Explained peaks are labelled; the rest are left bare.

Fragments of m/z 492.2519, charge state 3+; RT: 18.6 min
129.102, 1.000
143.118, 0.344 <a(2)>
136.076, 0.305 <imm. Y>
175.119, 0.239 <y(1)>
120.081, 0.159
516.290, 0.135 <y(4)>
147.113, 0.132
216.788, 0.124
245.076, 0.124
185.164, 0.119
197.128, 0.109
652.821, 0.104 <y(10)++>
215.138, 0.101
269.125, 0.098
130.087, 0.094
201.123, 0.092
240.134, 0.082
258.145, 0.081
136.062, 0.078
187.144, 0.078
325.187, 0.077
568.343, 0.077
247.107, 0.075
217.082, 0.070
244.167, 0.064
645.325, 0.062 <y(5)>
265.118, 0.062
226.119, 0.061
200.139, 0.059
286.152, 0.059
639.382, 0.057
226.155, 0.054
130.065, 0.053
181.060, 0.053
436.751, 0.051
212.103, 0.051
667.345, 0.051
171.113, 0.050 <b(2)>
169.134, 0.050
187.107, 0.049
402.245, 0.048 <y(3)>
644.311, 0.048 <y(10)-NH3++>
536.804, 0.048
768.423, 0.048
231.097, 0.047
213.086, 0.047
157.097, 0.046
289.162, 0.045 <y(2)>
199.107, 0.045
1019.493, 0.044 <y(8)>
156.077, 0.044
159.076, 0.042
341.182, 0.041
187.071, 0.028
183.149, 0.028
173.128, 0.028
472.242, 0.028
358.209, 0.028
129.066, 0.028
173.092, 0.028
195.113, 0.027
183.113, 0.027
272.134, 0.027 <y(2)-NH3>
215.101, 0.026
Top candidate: GIERPNYENLNR
Reliability: 0.99
Modifications: none
Share of listed intensity explained: 26%
Cleavages seen: 7 of 11
Precursor neutral mass: 1473.734 Da
Specificity: one end was not made by the enzyme

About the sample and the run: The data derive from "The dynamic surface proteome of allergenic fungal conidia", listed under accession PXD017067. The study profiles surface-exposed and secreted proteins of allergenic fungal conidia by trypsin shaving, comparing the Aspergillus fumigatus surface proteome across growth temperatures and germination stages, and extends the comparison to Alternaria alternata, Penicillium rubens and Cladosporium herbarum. Sample details: organism: Alternaria alternata; material: resting conidia. Proteolysis was carried out with trypsin. For these measurements the instrument was Q Exactive.